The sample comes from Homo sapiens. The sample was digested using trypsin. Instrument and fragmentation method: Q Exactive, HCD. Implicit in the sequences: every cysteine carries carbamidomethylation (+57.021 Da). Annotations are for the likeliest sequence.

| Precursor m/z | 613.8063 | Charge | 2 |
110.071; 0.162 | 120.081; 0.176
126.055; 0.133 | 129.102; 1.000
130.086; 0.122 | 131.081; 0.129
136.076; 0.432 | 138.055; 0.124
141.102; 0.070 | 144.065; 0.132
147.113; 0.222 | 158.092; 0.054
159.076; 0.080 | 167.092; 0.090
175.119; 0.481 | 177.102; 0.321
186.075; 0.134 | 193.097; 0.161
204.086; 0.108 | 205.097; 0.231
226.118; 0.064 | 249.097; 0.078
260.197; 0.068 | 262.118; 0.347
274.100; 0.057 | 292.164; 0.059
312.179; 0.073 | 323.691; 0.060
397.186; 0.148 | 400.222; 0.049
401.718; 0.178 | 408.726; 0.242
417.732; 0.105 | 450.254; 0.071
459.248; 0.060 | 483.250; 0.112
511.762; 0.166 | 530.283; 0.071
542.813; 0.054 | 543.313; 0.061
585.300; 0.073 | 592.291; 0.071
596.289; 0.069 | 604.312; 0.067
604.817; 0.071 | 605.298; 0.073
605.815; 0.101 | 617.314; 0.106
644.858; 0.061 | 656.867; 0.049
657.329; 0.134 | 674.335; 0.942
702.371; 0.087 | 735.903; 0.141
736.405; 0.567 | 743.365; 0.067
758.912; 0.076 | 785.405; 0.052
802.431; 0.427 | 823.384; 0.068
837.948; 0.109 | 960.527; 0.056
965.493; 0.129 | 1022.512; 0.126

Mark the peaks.
y1 (175.119); b3 (262.118); a2 (177.102); b2 (205.097); immonium F (120.081); y9++ (511.762); immonium H (110.071); y8 (965.493); y9 (1022.512); y8++ (483.250); y2 (312.179); parent-NH3++ (605.298); y10++ (585.300); y3 (459.248); y1-NH3 (158.092)

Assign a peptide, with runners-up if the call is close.
GFGFKGSSFHR
P(correct): 99%
Alternative assignments: n/a